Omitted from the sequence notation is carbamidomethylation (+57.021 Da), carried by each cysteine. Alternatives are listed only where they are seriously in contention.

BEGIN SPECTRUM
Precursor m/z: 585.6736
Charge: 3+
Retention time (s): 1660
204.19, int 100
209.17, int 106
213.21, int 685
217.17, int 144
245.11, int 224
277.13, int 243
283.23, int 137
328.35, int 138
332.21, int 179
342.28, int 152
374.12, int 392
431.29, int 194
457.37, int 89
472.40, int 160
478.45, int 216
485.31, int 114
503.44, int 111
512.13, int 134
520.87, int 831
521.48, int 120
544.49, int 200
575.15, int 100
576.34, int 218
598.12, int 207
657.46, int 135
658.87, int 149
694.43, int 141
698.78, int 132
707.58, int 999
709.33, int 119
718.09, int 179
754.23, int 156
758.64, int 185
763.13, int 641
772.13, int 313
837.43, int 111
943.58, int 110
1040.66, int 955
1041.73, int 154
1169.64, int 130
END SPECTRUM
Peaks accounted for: 707.58 = y13^2+ | 1040.66 = y10 | 520.87 = y10^2+ | 213.21 = b2 | 763.13 = y14-H2O^2+ | 772.13 = y14^2+ | 576.34 = y11-H2O^2+ | 544.49 = y5 | 431.29 = y4 | 758.64 = y7 | 332.21 = y3 | 472.40 = y9^2+ | 1041.73 = y10 iso1 | 342.28 = b3 | 658.87 = y12^2+ | 657.46 = y6 | 1169.64 = y11 | 943.58 = y9 | 204.19 = y2
Best hit: LVEPFEPGQTLIVKGK
Certainty: very high, 99%
Modified residues: none | Formula: C82H135N19O23 | Theoretical neutral mass: 1753.9978 Da | Share of listed intensity explained: 66% | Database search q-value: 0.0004 | From protein: 32 kDa GBP (lec-2, Q20684) | Location: 982-997 | Organism: Caenorhabditis elegans | Neutral mass: 1753.999 Da | Residues whose order the peaks leave open: L1-V2, G8-Q9, G15-K16

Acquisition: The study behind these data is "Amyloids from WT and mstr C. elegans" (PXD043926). The analysed material came from Caenorhabditis elegans. Sample conditions: strain: N2; genotype: wild type; material: whole worms; time: young adult; extract: amyloid enrichment (water-recovered, NaCl-precipitated insoluble fraction). Digest: trypsin. Instrument: Orbitrap Fusion Lumos; fragmentation: HCD. Fragments were measured at unit resolution, so match them within 0.5 m/z.